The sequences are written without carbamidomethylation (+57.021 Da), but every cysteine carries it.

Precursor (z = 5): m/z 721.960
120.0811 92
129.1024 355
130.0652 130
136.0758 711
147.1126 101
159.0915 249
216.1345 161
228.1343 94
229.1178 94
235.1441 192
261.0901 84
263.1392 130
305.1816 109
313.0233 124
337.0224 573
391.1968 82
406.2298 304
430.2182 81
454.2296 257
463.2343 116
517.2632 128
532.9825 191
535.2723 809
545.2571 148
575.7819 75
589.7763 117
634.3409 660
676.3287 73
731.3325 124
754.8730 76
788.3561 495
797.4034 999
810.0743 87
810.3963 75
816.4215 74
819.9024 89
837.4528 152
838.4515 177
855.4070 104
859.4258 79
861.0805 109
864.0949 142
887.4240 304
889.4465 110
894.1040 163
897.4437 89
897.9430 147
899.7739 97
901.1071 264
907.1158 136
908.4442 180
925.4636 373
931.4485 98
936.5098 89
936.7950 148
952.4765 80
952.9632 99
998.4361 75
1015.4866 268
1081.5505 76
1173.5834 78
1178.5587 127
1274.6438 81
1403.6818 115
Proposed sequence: SDLEERRQVPVEEARSKAEEWGVQYVETSAK [90%]
Mods: none | Chemical formula: C154H245N45O55 | Bonds covered: 10 of 30 | From protein: Ras-related protein Ral-B (RALB, P11234) | Organism: Homo sapiens | Measured neutral mass: 3604.764 Da | Order not fixed by the main ion series: D2-A14, R15-W21, G22-V23, S29-A30
Fragment matches: 129.1024 -> y1-H2O; 136.0758 -> immonium Y; 147.1126 -> y1; 159.0915 -> immonium W; 216.1345 -> SK internal; 228.1343 -> QV internal; 229.1178 -> DL internal; 235.1441 -> YV-CO internal; 263.1392 -> YV internal; 305.1816 -> y3; 391.1968 -> VQY internal; 406.2298 -> y4; 454.2296 -> y8-H2O++; 463.2343 -> y8++; 517.2632 -> y5-H2O; 535.2723 -> y5; 634.3409 -> y6; 797.4034 -> y7; 819.9024 -> b14++; 889.4465 -> b15-NH3++; 897.4437 -> y16-H2O++; 897.9430 -> y16-H2O++ iso1; 908.4442 -> y8-NH3; 925.4636 -> y8; 1081.5505 -> y10; 1173.5834 -> y30+++

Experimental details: The sample under study is from Homo sapiens. Enzyme used for proteolysis: trypsin. Fragmentation method: HCD.